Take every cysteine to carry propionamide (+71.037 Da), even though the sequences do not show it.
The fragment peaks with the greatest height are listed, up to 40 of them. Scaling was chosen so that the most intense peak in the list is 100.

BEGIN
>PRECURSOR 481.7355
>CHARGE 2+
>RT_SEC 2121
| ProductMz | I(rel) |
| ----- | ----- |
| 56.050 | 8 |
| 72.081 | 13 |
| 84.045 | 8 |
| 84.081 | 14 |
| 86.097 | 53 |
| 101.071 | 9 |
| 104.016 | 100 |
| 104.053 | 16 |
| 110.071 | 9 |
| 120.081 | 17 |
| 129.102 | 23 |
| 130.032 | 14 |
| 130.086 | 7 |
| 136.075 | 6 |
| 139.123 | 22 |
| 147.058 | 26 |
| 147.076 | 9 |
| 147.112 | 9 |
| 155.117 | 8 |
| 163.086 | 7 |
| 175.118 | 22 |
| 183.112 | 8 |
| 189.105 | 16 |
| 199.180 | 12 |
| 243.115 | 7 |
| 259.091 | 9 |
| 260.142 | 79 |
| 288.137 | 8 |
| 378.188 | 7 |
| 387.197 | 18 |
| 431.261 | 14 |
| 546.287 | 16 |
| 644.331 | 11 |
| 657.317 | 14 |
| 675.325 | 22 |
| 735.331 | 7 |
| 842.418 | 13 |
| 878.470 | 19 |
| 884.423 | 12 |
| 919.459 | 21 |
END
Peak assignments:
147.112 → y1 +K
431.261 → y4 +GNL
546.287 → y5 +N(+0.98)
675.325 → y6 +E
288.137 → b2 +CL
129.102 → y1-18
130.086 → y1-17
657.317 → y6-18
147.058 → a1
260.142 → a2
84.045 → Imm-E-18
84.081 → Imm-K-17
86.097 → Imm-L/I
Proposed peptides:
- CLEN(+0.98)GNLK | almost certain
Mods: deamidation on N4
Formula: C39H67N11O15S
Protein's organism: Homo sapiens
Neutral mass: 961.456 Da
Stretches of unproven order: C1-L2, G5-L7

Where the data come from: Biological source: Homo sapiens. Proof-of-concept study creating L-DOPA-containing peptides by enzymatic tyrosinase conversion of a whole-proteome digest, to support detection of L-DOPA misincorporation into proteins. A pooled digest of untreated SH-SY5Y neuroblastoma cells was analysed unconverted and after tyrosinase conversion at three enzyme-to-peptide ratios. Recorded for this sample: strain: SH-SY5Y; material: cell lysate tryptic digest (pooled, untreated cells); treatment: none (unconverted control digest); dose: none. Digestion was done with trypsin. Mass spectrometer: Q Exactive.